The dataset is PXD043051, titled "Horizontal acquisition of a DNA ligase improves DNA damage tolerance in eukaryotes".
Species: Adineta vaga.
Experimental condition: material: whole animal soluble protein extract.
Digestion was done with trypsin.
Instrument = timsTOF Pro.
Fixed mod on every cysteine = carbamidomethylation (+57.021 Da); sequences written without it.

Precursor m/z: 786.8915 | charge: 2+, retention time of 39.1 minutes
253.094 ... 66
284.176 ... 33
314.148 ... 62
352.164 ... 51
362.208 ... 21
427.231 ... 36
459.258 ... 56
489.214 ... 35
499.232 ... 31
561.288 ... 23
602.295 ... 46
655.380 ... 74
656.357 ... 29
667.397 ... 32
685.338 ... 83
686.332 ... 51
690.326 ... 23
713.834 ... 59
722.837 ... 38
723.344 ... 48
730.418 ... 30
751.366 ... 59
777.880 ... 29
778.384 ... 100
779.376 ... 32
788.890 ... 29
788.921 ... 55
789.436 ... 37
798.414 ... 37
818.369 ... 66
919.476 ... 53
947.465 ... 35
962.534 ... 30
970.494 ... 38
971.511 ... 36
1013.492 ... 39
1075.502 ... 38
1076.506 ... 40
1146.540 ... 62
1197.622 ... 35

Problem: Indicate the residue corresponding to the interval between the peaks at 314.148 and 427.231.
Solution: Delta = 113.083; match: leucine or isoleucine (L/I) (residue mass 113.084).

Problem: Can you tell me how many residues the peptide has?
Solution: 13 residues long.

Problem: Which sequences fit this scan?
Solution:
#1 ANQLAEKEEFEHK [0.99]

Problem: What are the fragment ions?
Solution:
284.176 y2
818.369 y6
1075.502 y8
1146.540 y9
751.366 y12^2
314.148 b3
427.231 b4
1013.492 b9
713.834 b12^2
685.338 y11-H2O^2
777.880 p-H2O^2
778.384 p-NH3^2
1076.506 y8+i

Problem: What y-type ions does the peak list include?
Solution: y2, y6, y8, y9 and y12.

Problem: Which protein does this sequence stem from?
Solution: Heat shock protein 70 (BJG266_LOCUS16917, A0A814QDR6, Adineta steineri), residues 584 to 596; number of other genes with the same peptide: 1.

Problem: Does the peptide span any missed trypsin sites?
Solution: 1: after K7.

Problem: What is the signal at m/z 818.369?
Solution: The annotation at m/z 818.369 is y6, which stands for the last 6 residues (EEFEHK), charge 1+.